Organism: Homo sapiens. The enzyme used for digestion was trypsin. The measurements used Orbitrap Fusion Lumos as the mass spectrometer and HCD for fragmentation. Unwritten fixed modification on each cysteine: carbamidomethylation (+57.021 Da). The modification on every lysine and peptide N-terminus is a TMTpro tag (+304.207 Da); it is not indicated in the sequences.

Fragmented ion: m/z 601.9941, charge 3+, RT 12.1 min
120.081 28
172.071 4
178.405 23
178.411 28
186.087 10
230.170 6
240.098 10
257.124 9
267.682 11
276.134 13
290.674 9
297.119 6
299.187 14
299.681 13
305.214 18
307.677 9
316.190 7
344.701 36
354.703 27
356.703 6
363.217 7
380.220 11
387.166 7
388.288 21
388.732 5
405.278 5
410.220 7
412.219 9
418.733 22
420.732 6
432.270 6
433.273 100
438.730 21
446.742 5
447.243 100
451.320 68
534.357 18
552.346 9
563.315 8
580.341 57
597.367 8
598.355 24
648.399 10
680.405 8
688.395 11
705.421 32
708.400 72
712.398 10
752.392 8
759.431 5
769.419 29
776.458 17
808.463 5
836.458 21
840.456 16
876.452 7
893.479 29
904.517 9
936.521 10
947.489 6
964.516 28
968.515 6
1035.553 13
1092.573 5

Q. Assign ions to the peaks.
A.
120.08	imm F
172.07	internal-GN
186.09	internal-QG
257.12	internal-QQ
267.68	y2-64^2+
276.13	internal-FQ
299.68	y2^2+
305.21	cleaved tag
356.70	y3^2+
388.73	y5-64^2+
405.28	a1
412.22	y5-17^2+
420.73	y5^2+
433.27	b1
451.32	y1
534.36	y2-64
552.35	a2
563.32	b2-17
580.34	b2
598.36	y2
648.40	y3-64
680.41	a3
705.42	y4-64
708.40	b3
712.40	y3
752.39	y4-17
769.42	y4
776.46	y5-64
808.46	a4
836.46	b4
840.46	y5
876.45	b5-17
893.48	b5
904.52	y7-64
936.52	a6
947.49	b6-17
964.52	b6
968.52	y7
1035.55	b7
1092.57	b8

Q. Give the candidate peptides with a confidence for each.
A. QFQQGAAGNM(ox)K (very high)

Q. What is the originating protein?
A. Signal recognition particle subunit SRP54 (SRP54, P61011), residues 486 to 496.